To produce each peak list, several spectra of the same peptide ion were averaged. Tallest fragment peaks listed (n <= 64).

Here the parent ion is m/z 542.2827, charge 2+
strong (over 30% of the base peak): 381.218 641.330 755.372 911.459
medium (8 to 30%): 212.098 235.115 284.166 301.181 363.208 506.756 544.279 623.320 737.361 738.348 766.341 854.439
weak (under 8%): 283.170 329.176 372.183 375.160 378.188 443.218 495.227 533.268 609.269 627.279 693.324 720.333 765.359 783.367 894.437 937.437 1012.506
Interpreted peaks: 284.166 y2+ +HK; 381.218 y3+ +P; 544.279 y4+ +Y; 641.330 y5+ +P; 755.372 y6+ +N; 378.188 y6++; 854.439 y7+ +V; 911.459 y8+ +G; 1012.506 y9+ +T; 506.756 y9++; 329.176 b4+; 443.218 b5+ +N; 937.437 b9+; 363.208 y3-H2O+; 738.348 y6-NH3+; 894.437 y8-NH3+; 212.098 b3-H2O+; 301.181 a4+; 533.268 prec-H2O++; 235.115 internal PH; 372.183 internal TGVN; 375.160 internal NPY; 495.227 internal PYPH
ID: ATGVNPYPHK (almost certain)
Modified residues: none
Elemental formula: C49H74N14O14
Calculated monoisotopic mass: 1082.5509 Da
Intensity explained: 89%
Bonds covered: 9 of 9

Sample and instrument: Species: Zea mays. Peptide fragmentation: CID.